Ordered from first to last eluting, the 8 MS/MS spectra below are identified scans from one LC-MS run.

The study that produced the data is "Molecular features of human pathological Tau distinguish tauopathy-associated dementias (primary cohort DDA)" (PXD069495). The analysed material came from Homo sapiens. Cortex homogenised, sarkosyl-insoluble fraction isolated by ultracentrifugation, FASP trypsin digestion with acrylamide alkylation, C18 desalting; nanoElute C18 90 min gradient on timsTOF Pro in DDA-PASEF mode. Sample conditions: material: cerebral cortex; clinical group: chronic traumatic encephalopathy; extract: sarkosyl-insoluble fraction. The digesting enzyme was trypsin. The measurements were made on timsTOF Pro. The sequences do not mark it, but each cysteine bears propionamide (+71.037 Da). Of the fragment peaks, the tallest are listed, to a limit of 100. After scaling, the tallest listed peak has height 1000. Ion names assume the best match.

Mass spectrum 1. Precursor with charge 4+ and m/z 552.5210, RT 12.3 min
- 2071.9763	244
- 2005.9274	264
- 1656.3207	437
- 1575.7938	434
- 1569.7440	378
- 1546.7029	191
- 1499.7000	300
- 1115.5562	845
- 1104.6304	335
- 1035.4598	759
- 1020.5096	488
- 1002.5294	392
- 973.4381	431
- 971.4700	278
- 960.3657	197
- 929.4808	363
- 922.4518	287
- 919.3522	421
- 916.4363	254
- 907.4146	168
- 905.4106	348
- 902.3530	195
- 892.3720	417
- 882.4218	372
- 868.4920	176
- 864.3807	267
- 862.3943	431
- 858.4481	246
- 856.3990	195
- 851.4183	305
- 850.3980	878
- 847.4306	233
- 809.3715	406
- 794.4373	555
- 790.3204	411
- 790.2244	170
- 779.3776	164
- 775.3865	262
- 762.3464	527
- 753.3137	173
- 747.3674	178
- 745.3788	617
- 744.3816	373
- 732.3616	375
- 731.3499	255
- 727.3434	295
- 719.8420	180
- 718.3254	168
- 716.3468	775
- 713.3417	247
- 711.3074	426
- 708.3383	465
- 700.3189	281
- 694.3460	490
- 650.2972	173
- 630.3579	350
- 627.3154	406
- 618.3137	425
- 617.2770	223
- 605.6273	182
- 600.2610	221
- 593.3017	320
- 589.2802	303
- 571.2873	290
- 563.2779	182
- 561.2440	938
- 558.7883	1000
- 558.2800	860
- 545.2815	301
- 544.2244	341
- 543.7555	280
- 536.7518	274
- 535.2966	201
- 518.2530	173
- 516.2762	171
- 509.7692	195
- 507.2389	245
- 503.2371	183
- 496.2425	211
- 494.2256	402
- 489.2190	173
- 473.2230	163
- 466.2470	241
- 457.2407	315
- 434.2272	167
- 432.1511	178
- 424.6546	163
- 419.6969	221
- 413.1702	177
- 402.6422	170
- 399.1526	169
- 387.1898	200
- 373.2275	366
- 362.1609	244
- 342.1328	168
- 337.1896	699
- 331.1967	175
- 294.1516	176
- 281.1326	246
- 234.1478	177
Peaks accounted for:
234.15	y2
434.23	y4
558.28	y11++
571.29	y5
708.34	y6
713.34	b6-H2O
731.35	b6
762.35	y7-NH3
779.38	y7
1115.56	y11
1499.70	b14
1575.79	y15
Best match: SLCEQVSHHPPAAAHHAESK (0.90)
Mass error: +9.6 ppm
Matched intensity: 14%
Backbone bonds with an ion: 8 of 19
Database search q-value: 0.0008
Residues whose order the peaks leave open: S1-Q5, S7-H9, P10-A13, A17-E18, S19-K20

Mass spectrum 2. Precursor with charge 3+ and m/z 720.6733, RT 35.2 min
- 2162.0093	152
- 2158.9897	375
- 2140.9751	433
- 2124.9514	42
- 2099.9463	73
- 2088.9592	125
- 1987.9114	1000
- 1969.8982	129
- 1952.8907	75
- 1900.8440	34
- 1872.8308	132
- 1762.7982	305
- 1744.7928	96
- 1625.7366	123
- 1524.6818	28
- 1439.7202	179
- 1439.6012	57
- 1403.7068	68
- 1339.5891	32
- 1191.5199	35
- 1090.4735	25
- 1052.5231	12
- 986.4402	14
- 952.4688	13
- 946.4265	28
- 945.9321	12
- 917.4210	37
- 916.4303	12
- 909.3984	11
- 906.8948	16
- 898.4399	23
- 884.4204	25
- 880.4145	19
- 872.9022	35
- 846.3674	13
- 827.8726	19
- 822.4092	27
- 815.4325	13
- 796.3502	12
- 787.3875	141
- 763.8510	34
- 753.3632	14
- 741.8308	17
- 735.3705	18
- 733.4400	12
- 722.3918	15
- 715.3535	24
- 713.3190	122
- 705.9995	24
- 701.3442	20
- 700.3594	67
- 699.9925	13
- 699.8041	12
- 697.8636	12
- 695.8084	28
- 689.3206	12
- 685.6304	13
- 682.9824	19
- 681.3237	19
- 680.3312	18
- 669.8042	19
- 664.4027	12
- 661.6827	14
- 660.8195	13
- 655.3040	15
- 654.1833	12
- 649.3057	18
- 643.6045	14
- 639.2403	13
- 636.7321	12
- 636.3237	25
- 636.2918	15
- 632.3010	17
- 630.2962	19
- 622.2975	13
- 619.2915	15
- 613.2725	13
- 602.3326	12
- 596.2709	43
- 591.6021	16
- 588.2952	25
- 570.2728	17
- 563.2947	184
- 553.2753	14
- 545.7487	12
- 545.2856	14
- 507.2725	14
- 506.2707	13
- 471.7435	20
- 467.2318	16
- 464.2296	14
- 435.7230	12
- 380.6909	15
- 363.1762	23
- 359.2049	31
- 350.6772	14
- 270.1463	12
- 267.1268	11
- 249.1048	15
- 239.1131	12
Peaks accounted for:
239.11	int. HT
270.15	b3
350.68	y6++
359.20	y3
363.18	int. PQH
464.23	int. TPQH
506.27	y4
545.29	y5-H2O
545.75	y9++
563.29	y5
596.27	y10++
619.29	b6-NH3
669.80	y11++
700.36	y6
713.32	y12++
735.37	b7
787.39	y7
822.41	b8
827.87	b15++
872.90	y15-H2O++
916.43	y8
945.93	y16++
952.47	b9-NH3
1052.52	b10-H2O
1090.47	y9
1191.52	y10
1524.68	y13
1625.74	y14
1744.79	y15-H2O
1762.80	y15
1872.83	y16-H2O
1969.90	y17-H2O
1987.91	y17
2088.96	y18
Best match: ATPQHTVSFTCESHGFSPR (0.99)
Mass error: +5.8 ppm
Matched intensity: 54%
Backbone bonds with an ion: 16 of 18
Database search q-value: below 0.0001
Residues whose order the peaks leave open: S17-R19

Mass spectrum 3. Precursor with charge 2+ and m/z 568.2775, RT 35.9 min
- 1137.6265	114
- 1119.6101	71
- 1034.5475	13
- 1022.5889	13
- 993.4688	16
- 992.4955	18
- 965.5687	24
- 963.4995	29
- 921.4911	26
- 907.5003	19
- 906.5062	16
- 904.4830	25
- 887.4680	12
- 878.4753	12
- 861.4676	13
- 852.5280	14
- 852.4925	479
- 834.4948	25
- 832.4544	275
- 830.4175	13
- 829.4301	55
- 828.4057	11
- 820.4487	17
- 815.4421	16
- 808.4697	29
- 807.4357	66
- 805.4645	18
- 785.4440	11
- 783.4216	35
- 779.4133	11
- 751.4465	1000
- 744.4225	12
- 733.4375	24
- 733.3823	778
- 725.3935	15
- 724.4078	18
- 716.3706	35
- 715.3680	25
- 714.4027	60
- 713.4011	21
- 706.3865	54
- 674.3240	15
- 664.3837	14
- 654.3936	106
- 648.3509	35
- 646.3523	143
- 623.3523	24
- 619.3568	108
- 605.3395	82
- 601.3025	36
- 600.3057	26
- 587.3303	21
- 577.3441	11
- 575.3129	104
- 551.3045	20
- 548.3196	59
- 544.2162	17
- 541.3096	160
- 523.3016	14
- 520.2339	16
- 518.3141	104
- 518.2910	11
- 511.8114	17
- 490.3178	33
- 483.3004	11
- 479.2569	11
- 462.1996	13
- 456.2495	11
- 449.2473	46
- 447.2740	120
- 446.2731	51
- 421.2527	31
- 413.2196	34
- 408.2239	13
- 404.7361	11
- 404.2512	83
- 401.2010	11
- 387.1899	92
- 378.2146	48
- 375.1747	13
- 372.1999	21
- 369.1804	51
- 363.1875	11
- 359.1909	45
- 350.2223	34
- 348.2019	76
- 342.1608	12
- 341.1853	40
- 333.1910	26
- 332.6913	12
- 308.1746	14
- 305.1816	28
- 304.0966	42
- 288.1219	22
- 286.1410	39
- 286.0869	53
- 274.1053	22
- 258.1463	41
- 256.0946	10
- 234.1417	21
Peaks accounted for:
258.15	int. VSA
286.09	b3-H2O
288.12	int. SAE
304.10	b3
333.19	y3
387.19	int. VSAE
401.20	int. SAEI
408.22	y8-NH3++
446.27	y4
575.31	y5
646.35	y6
715.37	y7-H2O
733.38	y7
832.45	y8
963.50	y9
Best match: GDMVSAEIASR (0.99)
Mass error: +5.7 ppm
Matched intensity: 29%
Backbone bonds with an ion: 7 of 10
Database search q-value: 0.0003
Residues whose order the peaks leave open: G1-D2, A9-R11

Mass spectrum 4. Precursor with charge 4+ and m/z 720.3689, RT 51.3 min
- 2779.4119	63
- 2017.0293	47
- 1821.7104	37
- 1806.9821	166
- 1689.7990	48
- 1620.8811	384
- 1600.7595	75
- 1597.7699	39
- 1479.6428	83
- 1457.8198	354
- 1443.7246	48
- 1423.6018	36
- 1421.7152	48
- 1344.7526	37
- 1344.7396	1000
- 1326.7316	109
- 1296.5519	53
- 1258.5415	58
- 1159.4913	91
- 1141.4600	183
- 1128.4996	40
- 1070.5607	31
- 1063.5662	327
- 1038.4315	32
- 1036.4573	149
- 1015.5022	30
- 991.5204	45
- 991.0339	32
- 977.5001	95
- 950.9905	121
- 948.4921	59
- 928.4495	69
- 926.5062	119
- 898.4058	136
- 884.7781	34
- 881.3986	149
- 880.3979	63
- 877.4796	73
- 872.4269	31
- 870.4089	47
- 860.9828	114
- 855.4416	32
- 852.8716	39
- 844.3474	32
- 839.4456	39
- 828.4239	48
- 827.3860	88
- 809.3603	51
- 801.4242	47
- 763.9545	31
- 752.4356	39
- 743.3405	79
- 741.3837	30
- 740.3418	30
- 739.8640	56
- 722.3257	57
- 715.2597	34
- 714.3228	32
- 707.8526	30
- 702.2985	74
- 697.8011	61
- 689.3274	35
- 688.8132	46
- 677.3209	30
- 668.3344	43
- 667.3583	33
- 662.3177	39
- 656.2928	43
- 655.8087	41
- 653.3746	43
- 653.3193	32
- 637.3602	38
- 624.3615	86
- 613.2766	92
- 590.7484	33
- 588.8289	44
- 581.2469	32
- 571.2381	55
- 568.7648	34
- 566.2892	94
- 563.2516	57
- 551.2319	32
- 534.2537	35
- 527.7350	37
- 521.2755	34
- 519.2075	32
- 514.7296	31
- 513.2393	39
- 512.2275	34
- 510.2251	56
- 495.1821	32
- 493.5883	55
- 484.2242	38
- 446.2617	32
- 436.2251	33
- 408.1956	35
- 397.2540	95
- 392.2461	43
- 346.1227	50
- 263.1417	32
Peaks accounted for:
263.14	int. VY
397.25	y3
512.23	int. TVHC
527.74	b9-H2O++
566.29	b5
571.24	b10-H2O++
588.83	y10++
653.37	y5
702.30	b12-H2O++
722.33	b6-H2O
740.34	b6
752.44	y6
809.36	b7-H2O
827.39	b7
870.41	a8
880.40	b8-H2O
898.41	b8
926.51	y8
991.03	y17++
1063.57	y9
1141.46	b10-H2O
1159.49	b10
1258.54	b11
1326.73	y12-H2O
1344.74	y12
1457.82	y13
1620.88	y14
1806.98	y16
2779.41	y24
Best match: VETVHCSACSVYIPALHSSVQQHLK (0.99)
Mass error: +6.9 ppm
Matched intensity: 53%
Backbone bonds with an ion: 16 of 24
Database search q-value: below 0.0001
Residues whose order the peaks leave open: E2-H5, P14-A15, H23-K25

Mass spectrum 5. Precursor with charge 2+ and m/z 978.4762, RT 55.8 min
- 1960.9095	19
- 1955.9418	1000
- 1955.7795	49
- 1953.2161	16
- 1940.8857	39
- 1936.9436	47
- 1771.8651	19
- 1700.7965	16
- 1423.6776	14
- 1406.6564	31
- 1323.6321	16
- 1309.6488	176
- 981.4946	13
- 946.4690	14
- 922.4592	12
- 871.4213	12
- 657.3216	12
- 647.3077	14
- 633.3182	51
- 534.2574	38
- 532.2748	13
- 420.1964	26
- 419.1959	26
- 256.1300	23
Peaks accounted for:
256.13	b3
419.20	b4
532.27	b5
633.32	y6
647.31	b6
871.42	y8
1309.65	y12
1323.63	b12
1406.66	y13-H2O
1700.80	y15
1771.87	y16
1955.94	p
Best match: (ac)-AAAYLDPNLNHTPNSSTK (0.90)
Mass error: -0.3 ppm
Matched intensity: 82%
Backbone bonds with an ion: 7 of 17
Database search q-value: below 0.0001
Residues whose order the peaks leave open: A1-A2, P7-N10, H11-T12, P13-K18

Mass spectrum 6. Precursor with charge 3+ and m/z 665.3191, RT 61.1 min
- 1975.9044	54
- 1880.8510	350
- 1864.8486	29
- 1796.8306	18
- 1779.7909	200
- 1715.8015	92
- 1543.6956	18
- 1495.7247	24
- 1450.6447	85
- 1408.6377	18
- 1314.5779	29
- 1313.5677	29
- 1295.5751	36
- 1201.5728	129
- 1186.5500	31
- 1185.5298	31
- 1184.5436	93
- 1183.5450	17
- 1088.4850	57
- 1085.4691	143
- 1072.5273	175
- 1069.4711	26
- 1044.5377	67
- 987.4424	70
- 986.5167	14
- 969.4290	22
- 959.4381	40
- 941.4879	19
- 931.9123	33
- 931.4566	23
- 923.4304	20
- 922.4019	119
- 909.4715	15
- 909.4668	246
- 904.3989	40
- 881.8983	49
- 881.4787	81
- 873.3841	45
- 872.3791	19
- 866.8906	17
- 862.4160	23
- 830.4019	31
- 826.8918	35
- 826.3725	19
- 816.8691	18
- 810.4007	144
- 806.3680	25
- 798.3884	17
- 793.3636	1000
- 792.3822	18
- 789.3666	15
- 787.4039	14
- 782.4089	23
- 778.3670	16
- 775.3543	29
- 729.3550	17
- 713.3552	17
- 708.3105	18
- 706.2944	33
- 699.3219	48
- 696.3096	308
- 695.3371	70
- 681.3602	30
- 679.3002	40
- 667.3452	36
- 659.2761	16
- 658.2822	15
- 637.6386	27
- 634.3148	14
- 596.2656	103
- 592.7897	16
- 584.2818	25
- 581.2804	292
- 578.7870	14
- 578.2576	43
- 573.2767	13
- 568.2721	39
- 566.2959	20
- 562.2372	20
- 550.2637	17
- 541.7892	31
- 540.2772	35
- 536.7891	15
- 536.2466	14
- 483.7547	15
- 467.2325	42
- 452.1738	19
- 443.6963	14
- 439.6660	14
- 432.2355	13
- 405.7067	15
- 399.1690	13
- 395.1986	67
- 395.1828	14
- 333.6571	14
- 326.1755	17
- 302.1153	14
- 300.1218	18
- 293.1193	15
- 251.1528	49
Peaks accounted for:
302.12	int. DW
326.18	b3-H2O
395.20	y3
399.17	int. PDW
405.71	b7++
581.28	y4
681.36	b6
696.31	y5
775.35	y6-H2O
782.41	a7
792.38	b7-H2O
793.36	y6
810.40	b7
816.87	y13-H2O++
881.90	b14++
904.40	y7-H2O
909.47	b8
922.40	y7
931.91	y15-H2O++
1044.54	a9
1072.53	b9
1085.47	y8
1183.55	b10-H2O
1184.54	y9
1201.57	b10
1295.58	y10-H2O
1313.57	y10
1314.58	y10 isotope
1450.64	y11
1779.79	y14
1880.85	y15
Best match: LTESLHEVYEPDWYGR (0.99)
Mass error: +6.9 ppm
Matched intensity: 66%
Backbone bonds with an ion: 12 of 15
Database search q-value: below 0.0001
Residues whose order the peaks leave open: E3-L5, G15-R16

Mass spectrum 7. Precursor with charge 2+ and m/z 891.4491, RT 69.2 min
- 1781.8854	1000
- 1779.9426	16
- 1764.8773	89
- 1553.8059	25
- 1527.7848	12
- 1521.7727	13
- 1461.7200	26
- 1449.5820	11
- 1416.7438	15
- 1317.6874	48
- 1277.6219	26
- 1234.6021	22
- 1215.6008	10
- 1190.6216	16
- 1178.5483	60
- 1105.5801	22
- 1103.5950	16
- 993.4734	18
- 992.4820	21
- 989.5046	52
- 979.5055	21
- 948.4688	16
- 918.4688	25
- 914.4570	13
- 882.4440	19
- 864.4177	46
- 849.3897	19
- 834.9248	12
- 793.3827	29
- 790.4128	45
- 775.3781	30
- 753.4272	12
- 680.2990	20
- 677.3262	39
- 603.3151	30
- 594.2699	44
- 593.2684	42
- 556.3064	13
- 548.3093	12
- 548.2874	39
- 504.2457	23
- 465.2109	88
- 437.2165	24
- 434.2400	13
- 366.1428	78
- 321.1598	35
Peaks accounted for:
321.16	y2
366.14	b3
434.24	y3
437.22	a4
465.21	b4
548.29	y4
593.27	b5
677.33	y5
680.30	b6
775.38	b7-H2O
790.41	y6
793.38	b7
834.92	y14++
864.42	b8
882.44	p-H2O++
918.47	y7
989.50	y8
992.48	b9
1105.58	b10
1234.60	b11
1317.69	y11
1416.74	y12
1461.72	b13
1553.81	y13
1781.89	p
Best match: (ac)-ADHVQSLAQLENLCK (0.99)
Mass error: +3.3 ppm
Matched intensity: 79%
Backbone bonds with an ion: 13 of 14
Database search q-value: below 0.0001
Residues whose order the peaks leave open: C14-K15

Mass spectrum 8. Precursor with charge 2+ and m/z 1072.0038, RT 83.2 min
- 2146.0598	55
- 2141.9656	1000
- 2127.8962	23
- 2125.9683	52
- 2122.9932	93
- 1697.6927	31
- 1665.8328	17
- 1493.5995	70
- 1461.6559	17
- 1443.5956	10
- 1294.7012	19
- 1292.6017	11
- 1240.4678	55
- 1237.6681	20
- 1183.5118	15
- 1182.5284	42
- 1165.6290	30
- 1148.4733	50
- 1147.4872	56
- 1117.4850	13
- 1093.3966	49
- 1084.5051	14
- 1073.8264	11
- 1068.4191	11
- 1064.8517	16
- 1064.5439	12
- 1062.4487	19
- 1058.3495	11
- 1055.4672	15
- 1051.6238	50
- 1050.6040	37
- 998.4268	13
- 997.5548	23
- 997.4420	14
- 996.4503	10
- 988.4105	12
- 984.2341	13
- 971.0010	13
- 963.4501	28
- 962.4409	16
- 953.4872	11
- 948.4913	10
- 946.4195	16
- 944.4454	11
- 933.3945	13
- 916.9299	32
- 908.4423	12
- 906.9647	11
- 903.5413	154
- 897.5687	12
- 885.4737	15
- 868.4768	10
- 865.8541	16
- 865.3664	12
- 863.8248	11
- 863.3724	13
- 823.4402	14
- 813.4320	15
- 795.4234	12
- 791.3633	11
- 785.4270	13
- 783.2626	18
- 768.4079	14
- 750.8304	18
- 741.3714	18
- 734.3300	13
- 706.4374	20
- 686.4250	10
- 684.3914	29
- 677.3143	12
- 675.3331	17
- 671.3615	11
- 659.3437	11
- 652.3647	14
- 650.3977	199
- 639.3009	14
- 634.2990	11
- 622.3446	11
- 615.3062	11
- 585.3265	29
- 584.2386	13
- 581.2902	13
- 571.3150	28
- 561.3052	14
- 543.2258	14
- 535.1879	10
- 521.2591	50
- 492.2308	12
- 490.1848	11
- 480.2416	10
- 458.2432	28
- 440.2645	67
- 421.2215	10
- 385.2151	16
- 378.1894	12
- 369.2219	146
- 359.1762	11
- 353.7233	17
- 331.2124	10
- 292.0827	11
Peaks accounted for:
369.22	y3
440.26	y4
543.23	b4-H2O
650.40	y6
903.54	y9
916.93	y17++
1050.60	y10
1093.40	b9
1165.63	y11
1240.47	b10
1493.60	b13
Best match: YFSYDCGADFPGVPLAPPR (0.90)
Mass error: +2.3 ppm
Matched intensity: 25%
Backbone bonds with an ion: 7 of 18
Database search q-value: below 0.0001
Residues whose order the peaks leave open: Y1-F2, S3-A8, P11-V13, P14-L15, P17-R19